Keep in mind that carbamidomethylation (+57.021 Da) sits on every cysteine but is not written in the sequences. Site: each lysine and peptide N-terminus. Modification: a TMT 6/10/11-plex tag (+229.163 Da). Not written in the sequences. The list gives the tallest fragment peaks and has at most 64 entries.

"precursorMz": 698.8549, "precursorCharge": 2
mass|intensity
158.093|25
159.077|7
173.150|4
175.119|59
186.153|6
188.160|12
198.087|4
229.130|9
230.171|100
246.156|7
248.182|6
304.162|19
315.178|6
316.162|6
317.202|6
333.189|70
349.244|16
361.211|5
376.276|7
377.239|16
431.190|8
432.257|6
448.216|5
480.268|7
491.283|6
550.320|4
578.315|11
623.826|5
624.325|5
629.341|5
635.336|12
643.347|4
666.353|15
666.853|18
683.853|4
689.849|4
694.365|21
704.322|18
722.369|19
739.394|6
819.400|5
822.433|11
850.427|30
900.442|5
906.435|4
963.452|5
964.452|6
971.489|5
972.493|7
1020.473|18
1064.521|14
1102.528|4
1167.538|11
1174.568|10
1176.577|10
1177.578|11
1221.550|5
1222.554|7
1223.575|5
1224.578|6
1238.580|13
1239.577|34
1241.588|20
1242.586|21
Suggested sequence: FGGSGSQVDSAR (0.99)
Mods: only the fixed ones
Formula: C55[13C]4H94N17[15N]O21
Monoisotopic mass: 1395.6945 Da
Error: +0.5 ppm
Share of listed intensity explained: 58%
Protein match: 26S proteasome non-ATPase regulatory subunit 2 (Psmd2, Q8VDM4)
Taxon: Mus musculus
Precursor neutral mass: 1395.695 Da
Order taken from the database: none
Fragment ions: {"y1-NH3": 158.093, "internal SA": 159.077, "y1": 175.119, "y2-NH3": 229.130, "cleaved tag": 230.171, "y2": 246.156, "y3-H2O": 315.178, "y3-NH3": 316.162, "y3": 333.189, "a1": 349.244, "b1": 377.239, "y4-NH3": 431.190, "y4": 448.216, "b3": 491.283, "a4": 550.320, "b4": 578.315, "b5": 635.336, "precursor-H2O++": 689.849, "b6": 722.369, "y8": 819.400, "a7": 822.433, "b7": 850.427, "y9": 906.435, "y10": 963.452, "y10 isotope": 964.452, "y11": 1020.473, "b9": 1064.521}

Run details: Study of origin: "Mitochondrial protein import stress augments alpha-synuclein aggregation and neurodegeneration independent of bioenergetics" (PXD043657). Organism of origin: Mus musculus. Sample details: material: spinal cord, Triton X-100 insoluble fraction; extract: 0.5% Triton X-100 insoluble fraction. The proteins underwent trypsin digestion. The instrument in this experiment was Orbitrap Fusion Lumos.